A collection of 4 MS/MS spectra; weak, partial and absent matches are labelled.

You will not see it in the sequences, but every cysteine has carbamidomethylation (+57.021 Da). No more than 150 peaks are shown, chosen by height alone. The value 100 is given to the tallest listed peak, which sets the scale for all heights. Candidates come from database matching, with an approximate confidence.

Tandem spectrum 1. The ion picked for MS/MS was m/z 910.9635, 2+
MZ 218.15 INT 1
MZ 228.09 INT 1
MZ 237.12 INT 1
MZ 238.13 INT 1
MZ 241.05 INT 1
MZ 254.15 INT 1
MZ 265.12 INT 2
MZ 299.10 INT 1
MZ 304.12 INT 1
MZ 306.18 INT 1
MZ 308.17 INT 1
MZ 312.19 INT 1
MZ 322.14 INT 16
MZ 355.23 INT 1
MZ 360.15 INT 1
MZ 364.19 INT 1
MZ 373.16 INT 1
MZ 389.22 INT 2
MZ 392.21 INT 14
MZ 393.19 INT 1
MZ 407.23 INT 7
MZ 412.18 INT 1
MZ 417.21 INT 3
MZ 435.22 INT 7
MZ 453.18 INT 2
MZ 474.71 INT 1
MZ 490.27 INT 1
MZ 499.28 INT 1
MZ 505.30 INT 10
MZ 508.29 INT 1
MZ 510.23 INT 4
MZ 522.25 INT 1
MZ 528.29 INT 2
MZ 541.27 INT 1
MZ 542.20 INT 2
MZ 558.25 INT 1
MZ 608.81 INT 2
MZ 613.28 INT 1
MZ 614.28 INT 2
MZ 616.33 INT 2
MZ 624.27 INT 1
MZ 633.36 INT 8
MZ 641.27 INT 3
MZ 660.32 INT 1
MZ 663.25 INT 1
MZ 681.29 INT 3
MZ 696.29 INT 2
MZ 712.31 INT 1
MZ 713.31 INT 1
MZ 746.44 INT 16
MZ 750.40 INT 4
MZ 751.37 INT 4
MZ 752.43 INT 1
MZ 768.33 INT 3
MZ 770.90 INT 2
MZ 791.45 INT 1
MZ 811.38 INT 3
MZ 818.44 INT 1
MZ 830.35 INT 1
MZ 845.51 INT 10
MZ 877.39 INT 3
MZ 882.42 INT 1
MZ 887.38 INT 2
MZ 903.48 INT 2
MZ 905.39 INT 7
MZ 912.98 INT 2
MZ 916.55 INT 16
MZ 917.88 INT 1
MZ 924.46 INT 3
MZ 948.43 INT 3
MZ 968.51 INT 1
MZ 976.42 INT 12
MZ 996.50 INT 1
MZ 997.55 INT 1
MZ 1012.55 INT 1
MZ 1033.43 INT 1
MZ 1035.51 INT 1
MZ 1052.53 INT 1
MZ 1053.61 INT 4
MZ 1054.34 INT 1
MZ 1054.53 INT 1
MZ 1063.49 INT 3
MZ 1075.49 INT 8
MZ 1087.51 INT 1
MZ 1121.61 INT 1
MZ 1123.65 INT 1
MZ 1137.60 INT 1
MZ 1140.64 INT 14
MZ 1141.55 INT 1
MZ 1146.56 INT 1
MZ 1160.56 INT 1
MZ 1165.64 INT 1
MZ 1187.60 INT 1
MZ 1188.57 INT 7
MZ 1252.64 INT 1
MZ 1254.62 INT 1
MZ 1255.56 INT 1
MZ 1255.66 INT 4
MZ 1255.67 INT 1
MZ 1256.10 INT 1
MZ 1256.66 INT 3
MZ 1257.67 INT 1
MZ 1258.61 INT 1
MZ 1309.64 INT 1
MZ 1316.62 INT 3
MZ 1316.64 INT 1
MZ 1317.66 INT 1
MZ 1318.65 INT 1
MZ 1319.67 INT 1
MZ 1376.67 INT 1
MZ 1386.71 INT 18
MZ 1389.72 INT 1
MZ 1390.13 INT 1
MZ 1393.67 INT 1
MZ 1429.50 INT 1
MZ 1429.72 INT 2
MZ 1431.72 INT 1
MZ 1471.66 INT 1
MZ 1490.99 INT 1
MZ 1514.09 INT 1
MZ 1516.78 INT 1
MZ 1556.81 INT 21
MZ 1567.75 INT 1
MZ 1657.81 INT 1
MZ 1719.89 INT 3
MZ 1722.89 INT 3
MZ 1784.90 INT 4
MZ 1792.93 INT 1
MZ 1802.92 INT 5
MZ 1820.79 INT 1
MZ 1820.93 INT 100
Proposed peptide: TYGLMDSHAVLQISSAK
Confidence: 99%
Modified residues: none; Chemical formula: C79H129N21O26S; Protein's organism: Homo sapiens
Matched peaks: 218.15 (y2), 237.12 (a2), 238.13 (a2 13C), 265.12 (b2), 308.17 (internal-HAV), 322.14 (b3), 392.21 (y4), 407.23 (a4), 417.21 (b4-H2O), 435.22 (b4), 505.30 (y5), 616.33 (y6-NH3), 633.36 (y6), 681.29 (b6), 746.44 (y7), 750.40 (y14²⁺), 768.33 (b7), 845.51 (y8), 877.39 (a8), 887.38 (b8-H2O), 905.39 (b8), 916.55 (y9), 948.43 (a9), 976.42 (b9), 1053.61 (y10), 1075.49 (b10), 1140.64 (y11), 1188.57 (b11), 1255.66 (y12), 1256.66 (y12 13C), 1257.67 (y12 13C2), 1316.62 (b12), 1386.71 (y13), 1429.72 (b13), 1556.81 (y15), 1657.81 (b16-NH3), 1719.89 (y16), 1820.93 (precursor)

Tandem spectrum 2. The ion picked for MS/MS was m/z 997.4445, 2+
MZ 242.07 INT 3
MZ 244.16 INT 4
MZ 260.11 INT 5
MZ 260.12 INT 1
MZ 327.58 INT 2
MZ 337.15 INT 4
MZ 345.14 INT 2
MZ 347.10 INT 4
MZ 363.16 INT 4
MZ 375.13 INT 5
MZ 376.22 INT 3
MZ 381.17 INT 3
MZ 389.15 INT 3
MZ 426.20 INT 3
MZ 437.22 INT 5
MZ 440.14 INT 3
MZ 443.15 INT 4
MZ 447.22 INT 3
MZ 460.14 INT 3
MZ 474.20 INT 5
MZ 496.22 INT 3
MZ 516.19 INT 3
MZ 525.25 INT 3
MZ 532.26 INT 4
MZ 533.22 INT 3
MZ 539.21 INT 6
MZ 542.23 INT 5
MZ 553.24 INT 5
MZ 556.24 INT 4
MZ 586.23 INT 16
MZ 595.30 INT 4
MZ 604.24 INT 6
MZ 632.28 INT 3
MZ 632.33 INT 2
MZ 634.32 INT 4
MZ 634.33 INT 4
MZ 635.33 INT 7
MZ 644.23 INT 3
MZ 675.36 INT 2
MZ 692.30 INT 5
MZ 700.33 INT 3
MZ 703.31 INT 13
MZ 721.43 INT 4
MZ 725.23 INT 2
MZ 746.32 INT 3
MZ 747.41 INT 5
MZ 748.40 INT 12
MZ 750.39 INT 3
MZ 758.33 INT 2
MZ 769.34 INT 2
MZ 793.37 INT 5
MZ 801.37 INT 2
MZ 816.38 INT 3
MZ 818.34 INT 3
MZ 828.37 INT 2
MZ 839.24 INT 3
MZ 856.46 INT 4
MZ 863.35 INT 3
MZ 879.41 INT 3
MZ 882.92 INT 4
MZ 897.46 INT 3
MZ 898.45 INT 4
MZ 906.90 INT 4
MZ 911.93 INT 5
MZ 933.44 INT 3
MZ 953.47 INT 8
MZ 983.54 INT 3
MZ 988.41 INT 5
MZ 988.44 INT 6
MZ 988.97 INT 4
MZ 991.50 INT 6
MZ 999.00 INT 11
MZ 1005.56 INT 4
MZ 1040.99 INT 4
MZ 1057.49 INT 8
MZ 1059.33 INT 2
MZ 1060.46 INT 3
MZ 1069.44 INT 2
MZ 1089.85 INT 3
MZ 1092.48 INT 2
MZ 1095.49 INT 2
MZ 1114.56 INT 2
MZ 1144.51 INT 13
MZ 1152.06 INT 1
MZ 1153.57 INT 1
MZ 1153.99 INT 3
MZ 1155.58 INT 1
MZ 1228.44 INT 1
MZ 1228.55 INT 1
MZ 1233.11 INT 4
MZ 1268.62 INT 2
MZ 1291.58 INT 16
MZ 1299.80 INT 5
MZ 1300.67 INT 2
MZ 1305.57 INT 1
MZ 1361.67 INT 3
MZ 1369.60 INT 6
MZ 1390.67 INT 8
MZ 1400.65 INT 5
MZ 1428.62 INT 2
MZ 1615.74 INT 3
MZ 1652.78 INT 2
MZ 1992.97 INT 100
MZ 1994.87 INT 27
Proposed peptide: GTAN(+0.98)CVVFSCPLYSFDR
Confidence: 85%
Close rivals: anything else [15%]
Modified residues: deamidation on N4; Chemical formula: C87H128N22O28S2; Protein's organism: Homo sapiens
Matched peaks: 345.14 (b4), 437.22 (y3), 586.23 (b6-H2O), 604.24 (b6), 703.31 (b7), 816.38 (y13-H2O²⁺), 897.46 (y7), 988.44 (precursor-H2O²⁺), 1057.49 (y8), 1144.51 (y9), 1291.58 (y10), 1390.67 (y11)

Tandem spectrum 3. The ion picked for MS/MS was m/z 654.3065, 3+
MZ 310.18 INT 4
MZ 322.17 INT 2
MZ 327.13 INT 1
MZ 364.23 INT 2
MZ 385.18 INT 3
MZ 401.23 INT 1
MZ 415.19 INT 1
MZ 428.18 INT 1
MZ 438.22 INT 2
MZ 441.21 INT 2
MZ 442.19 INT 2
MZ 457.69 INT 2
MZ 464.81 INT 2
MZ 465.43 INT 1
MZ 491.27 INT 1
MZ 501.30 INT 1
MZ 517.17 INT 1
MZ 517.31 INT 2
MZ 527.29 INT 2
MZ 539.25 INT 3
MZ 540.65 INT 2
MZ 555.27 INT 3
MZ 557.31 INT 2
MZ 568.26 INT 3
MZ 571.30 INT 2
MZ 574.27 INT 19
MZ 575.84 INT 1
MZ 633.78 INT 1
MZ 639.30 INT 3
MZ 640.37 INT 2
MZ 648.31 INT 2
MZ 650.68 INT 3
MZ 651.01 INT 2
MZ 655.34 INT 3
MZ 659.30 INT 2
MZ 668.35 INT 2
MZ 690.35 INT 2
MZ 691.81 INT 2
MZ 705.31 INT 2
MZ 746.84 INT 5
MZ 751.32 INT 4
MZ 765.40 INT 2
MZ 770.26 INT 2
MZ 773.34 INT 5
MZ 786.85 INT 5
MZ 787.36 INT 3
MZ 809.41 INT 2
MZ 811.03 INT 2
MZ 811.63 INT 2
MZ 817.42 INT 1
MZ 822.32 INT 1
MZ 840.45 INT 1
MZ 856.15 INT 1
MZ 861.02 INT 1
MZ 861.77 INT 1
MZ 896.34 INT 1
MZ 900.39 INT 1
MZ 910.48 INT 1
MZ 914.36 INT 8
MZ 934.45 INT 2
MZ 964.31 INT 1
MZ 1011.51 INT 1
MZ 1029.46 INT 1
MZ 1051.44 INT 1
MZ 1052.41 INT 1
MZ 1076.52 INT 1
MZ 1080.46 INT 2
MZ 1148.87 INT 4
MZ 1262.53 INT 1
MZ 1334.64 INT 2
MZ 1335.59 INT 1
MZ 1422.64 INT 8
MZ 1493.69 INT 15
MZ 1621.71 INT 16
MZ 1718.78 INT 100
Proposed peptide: ELPQ(+0.98)ASGLLHHCCFYK
Confidence: 70%
Close rivals: anything else [30%]
Matched peaks: 310.18 (y2), 322.17 (b3-H2O), 364.23 (internal-LLH), 442.19 (internal-PQ(+0.98)ASG), 457.69 (y6²⁺), 555.27 (internal-PQ(+0.98)ASGL), 639.30 (y9²⁺), 648.31 (precursor-H2O³⁺), 659.30 (y10-NH3²⁺), 746.84 (y12²⁺), 910.48 (b9), 914.36 (y6), 1621.71 (y13), 1718.78 (y14)

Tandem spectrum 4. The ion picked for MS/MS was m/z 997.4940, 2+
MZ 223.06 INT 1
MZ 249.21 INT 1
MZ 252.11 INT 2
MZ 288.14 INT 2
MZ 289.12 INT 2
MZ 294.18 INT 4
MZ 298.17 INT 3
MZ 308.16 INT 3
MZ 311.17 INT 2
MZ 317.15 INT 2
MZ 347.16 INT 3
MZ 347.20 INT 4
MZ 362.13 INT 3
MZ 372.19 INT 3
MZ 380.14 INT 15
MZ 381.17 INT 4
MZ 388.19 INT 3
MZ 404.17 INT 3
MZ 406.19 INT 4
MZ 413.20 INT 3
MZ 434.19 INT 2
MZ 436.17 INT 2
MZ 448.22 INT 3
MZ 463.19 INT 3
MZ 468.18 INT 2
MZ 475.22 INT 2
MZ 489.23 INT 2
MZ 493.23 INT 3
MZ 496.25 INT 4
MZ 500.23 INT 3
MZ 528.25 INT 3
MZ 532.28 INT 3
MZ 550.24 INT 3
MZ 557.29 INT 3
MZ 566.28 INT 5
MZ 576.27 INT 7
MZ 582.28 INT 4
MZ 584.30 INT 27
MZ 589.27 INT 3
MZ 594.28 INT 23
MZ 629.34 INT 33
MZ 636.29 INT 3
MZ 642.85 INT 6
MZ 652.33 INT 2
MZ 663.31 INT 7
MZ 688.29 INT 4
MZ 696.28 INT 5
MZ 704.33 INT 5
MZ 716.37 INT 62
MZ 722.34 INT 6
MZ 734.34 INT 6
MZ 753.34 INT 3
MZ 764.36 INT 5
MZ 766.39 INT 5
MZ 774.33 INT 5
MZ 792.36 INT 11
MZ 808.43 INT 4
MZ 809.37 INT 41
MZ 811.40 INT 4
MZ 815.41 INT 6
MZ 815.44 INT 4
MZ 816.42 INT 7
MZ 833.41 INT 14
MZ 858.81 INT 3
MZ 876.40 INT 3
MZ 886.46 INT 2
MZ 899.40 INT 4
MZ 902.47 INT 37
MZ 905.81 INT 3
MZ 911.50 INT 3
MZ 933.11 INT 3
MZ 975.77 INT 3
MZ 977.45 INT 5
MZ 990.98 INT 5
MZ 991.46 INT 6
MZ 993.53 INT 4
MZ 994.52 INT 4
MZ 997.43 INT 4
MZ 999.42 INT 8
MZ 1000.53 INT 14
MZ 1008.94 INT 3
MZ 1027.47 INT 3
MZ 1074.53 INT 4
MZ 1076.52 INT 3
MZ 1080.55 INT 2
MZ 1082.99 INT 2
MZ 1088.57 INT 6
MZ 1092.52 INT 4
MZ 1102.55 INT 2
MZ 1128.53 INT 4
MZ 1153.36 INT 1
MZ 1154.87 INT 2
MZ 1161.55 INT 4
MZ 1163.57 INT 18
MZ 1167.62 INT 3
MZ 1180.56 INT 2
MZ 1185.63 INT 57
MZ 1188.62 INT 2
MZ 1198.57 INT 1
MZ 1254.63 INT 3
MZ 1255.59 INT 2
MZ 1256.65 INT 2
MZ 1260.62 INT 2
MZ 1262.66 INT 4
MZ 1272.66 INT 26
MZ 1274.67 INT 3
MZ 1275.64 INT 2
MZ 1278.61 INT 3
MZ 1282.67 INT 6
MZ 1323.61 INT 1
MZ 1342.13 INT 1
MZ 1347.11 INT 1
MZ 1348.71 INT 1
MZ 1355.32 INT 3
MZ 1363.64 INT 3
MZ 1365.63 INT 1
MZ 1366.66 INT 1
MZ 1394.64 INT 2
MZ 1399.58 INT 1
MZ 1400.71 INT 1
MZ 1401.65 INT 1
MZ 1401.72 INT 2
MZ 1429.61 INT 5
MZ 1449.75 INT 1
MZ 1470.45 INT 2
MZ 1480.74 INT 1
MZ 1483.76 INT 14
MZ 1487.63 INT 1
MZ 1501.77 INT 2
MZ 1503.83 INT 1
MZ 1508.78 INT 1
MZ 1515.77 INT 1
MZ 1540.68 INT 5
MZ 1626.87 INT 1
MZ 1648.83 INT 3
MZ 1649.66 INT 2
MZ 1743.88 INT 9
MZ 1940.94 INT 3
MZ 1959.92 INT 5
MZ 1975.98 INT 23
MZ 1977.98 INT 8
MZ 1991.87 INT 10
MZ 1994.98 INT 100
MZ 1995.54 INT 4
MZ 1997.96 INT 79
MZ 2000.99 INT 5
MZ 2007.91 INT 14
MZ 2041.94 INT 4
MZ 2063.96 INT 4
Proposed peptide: SYELTQSPSVSVSPGQTAR
Confidence: 65%
Close rivals: SYELTQPSSVSVSPGQTAR [10%]; anything else [25%]
Two adjacent residues could be the other way round.
Matched peaks for the leading candidate: 317.15 (internal-TQS), 347.20 (y3), 362.13 (b3-H2O), 380.14 (b3), 475.22 (b4-H2O), 493.23 (b4), 532.28 (y5), 557.29 (internal-PSVSVS), 566.28 (a5), 576.27 (b5-H2O), 584.30 (y12-H2O²⁺), 594.28 (b5), 629.34 (y6), 704.33 (b6-H2O), 716.37 (y7), 722.34 (b6), 809.37 (b7), 815.44 (y8), 902.47 (y9), 1074.53 (b10-H2O), 1088.57 (y11), 1092.52 (b10), 1161.55 (b11-H2O), 1167.62 (y12-H2O), 1185.63 (y12), 1254.63 (y13-H2O), 1260.62 (b12-H2O), 1272.66 (y13), 1278.61 (b12), 1400.71 (y14), 1483.76 (y15-H2O), 1501.77 (y15), 1743.88 (y17)

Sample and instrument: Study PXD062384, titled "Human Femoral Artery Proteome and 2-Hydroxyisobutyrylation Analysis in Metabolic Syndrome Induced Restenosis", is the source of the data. The sample originates from Homo sapiens. The study examines how metabolic syndrome relates to restenosis after stenting in peripheral arterial disease, profiling the proteome and lysine 2-hydroxyisobutyrylation (Khib) in human femoral artery tissue. Whole-proteome and Khib-modified peptide analyses were performed on restenotic vessels from patients with and without metabolic syndrome. Protease: trypsin. Instrument of acquisition: timsTOF Pro. Where isotope peaks gave a fragment's charge, it was converted to its singly charged m/z.